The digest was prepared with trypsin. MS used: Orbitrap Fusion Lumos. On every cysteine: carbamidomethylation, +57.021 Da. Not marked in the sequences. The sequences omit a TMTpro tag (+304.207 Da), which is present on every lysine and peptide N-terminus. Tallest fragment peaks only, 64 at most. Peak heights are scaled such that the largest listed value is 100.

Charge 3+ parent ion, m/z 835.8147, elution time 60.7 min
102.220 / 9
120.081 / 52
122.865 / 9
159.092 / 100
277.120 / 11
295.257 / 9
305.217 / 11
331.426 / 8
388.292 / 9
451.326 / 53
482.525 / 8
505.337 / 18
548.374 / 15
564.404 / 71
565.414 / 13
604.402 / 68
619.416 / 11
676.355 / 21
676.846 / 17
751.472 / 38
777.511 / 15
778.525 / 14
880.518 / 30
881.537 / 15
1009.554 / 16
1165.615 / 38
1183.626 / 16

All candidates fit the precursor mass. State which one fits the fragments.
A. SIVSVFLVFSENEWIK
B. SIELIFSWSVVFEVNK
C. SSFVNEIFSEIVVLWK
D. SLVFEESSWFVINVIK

Option D: SLVFEESSWFVINVIK. Number of matched b and y ions: 4 for A, 2 for B, 1 for C and 9 for D.

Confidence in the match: 0.99
Annotation:
m/z 120.081: immonium F
m/z 159.092: immonium W
m/z 277.120: internal FE
m/z 305.217: tag ion
m/z 451.326: y1
m/z 505.337: b2
m/z 564.404: y2
m/z 604.402: b3
m/z 751.472: b4
m/z 777.511: y4
m/z 880.518: b5
m/z 1009.554: b6
m/z 1165.615: b8-H2O
m/z 1183.626: b8